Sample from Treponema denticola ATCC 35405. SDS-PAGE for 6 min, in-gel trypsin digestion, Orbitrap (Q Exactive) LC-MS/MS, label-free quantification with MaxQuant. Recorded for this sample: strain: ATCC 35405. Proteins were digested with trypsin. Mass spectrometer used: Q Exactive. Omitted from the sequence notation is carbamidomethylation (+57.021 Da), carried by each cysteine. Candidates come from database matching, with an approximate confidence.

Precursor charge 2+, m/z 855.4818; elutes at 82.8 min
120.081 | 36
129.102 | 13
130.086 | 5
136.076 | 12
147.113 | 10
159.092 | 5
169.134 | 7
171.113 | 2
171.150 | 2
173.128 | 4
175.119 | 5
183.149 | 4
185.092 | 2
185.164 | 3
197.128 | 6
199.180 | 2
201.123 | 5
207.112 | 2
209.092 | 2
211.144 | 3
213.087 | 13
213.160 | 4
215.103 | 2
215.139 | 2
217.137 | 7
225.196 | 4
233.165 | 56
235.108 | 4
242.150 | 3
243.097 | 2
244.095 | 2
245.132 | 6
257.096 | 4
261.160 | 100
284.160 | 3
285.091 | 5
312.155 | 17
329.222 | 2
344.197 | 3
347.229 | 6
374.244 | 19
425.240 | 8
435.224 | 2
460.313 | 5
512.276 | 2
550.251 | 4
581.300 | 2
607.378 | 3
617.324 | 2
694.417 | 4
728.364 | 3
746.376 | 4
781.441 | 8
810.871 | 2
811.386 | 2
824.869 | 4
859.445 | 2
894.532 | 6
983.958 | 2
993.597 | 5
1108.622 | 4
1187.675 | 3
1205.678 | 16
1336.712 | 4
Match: IFIMPDVLSSFLTVK [0.99]
Modifications: none | Molecular formula: C82H132N16O21S | Backbone bonds with an ion: 12 of 14 | From protein: DUF4340 domain-containing protein (TDE_2111, Q73KV6) | Location: 166-180 | Protein's organism: Treponema denticola | Precursor neutral mass: 1708.949 Da
Annotated peaks:
  120.081 imm(F)
  129.102 y1-H2O+
  130.086 y1-NH3+
  147.113 y1+
  173.128 int. LS-CO
  185.092 int. PD-CO
  185.164 int. VL-CO
  197.128 int. LT-H2O
  201.123 int. LS
  207.112 int. SF-CO
  213.087 int. PD
  213.160 int. VL
  215.103 int. DV
  215.139 int. LT
  217.137 int. IM-CO
  233.165 a2+
  235.108 int. SF
  245.132 int. IM
  261.160 b2+
  312.155 int. PDV
  329.222 y3-H2O+
  347.229 y3+
  374.244 b3+
  425.240 int. PDVL
  435.224 int. LSSF
  460.313 y4+
  607.378 y5+
  694.417 y6+
  781.441 y7+
  894.532 y8+
  993.597 y9+
  1108.622 y10+
  1187.675 y11-H2O+
  1205.678 y11+
  1336.712 y12+